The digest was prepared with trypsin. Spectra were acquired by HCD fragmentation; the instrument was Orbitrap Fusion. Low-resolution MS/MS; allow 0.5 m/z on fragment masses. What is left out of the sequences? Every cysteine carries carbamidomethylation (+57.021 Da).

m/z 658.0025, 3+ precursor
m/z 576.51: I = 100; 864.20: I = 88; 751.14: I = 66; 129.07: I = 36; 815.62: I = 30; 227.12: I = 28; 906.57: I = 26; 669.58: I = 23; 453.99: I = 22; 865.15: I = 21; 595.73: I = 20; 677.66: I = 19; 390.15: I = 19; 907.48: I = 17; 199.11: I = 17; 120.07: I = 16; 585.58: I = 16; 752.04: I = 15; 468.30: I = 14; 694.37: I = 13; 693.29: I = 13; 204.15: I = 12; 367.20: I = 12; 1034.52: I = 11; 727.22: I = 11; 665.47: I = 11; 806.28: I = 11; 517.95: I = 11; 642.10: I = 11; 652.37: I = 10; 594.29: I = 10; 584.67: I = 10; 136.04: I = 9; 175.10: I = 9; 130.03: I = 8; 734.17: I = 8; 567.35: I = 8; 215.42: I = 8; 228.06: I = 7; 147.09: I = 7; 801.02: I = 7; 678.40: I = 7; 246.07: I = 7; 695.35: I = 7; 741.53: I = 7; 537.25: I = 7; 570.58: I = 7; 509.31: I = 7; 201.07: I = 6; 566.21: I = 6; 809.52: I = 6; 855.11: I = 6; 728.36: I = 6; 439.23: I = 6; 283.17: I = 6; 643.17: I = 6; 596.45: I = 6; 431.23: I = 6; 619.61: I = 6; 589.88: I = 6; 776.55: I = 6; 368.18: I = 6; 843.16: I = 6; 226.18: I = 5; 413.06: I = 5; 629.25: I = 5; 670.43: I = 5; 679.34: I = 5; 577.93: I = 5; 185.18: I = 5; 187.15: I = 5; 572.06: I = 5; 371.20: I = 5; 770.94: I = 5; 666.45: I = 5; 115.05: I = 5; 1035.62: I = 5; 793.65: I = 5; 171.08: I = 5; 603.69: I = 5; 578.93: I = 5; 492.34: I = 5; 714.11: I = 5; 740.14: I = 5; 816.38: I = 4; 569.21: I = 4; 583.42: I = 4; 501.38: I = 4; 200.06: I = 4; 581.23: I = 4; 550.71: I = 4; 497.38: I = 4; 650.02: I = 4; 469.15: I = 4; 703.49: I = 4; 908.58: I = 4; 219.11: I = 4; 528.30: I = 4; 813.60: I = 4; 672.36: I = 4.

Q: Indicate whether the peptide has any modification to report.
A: No, none to report.

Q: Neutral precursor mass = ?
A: Neutral mass: 1970.986 Da; formula: (m/z − 1.00728) × 3.

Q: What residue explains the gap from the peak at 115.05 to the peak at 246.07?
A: The spacing comes out at 131.02. That corresponds to methionine (M), residue mass 131.04.

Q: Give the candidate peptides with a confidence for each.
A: GGMPEYFGVKPDLITYGK [secure]

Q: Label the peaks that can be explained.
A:
y1 147.09
y2 204.15
y3 367.20
y4 468.30
y6 694.37
y7 809.52
y8 906.57
y8(2+) 453.99
y9 1034.52
y9(2+) 517.95
y10(2+) 567.35
y11(2+) 595.73
y12(2+) 669.58
y13(2+) 751.14
y14(2+) 815.62
y15(2+) 864.20
y15(3+) 576.51
b2 115.05
b3 246.07
y1-H2O 129.07
y2-NH3 187.15
parent-H2O(3+) 652.37
immonium F 120.07
immonium Y 136.04
y4 M+1 469.15
y6 M+1 695.35
y8 M+1 907.48
y9 M+1 1035.62

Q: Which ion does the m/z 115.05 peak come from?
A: Peak m/z 115.05 -> b2: the first 2 residues (GG), charge 1+.

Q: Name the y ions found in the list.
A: y1, y2, y3, y4, y6, y7, y8, y9, y10, y11, y12, y13, y14 and y15.

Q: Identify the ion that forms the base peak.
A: m/z 576.51 is assigned as y15(3+), that is, the last 15 residues (PEYFGVKPDLITYGK), charge 3+.